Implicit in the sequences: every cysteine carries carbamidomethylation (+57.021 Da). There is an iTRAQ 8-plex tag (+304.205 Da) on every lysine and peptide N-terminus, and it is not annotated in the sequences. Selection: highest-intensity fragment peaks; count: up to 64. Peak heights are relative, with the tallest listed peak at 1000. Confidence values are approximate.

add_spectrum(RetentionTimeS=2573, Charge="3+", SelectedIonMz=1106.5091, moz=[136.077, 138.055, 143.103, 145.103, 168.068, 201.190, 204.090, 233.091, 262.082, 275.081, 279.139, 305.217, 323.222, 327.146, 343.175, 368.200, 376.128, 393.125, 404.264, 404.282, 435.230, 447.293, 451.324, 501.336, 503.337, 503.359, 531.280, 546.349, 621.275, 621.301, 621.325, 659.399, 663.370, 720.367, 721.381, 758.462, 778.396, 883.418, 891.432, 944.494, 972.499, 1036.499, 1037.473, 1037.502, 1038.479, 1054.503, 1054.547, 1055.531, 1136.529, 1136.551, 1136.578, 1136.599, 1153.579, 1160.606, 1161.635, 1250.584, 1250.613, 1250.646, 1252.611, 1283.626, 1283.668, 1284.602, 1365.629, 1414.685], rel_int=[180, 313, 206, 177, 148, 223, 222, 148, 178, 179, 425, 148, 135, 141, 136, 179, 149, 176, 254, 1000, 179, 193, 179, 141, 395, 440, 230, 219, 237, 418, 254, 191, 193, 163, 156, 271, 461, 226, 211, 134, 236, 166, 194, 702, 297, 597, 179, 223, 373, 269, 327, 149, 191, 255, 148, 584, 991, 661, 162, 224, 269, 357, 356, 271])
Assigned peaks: immonium Y = 136.08; int(CN) = 275.08; y2 = 279.14; int(GER) = 343.18; int(TCN) = 376.13; int(MTC) = 393.13; b1 = 404.28; y3 = 435.23; b2 = 503.36; y5 = 621.30; b3 = 663.37; y6 = 720.37; b4 = 778.40; y7 = 883.42; y9-18 = 1036.50; y9-17 = 1037.47; b7 = 1037.50; y9 = 1054.50; y10-17 = 1136.53; b8 = 1136.55; y10 = 1153.58; y11 = 1250.61; b9 = 1283.63; y12 = 1365.63; b10 = 1414.69
Candidates, best first:
1. VVCDSGDVFMTCNYDPVGNYVGERPY: 99%
Calculated monoisotopic mass: 3316.4782 Da; Share of listed intensity explained: 49%; Cleavages seen: 17 of 25; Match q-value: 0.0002; Precursor neutral mass: 3316.505 Da

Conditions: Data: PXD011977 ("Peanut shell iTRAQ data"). The sample material stems from Arachis hypogaea. Recorded for this sample: run type: fraction series; material: shell; extract: high-pH reversed-phase peptide fraction; itraq channels: mixed treatment conditions. Digestion protease: trypsin. MS used: TripleTOF 5600.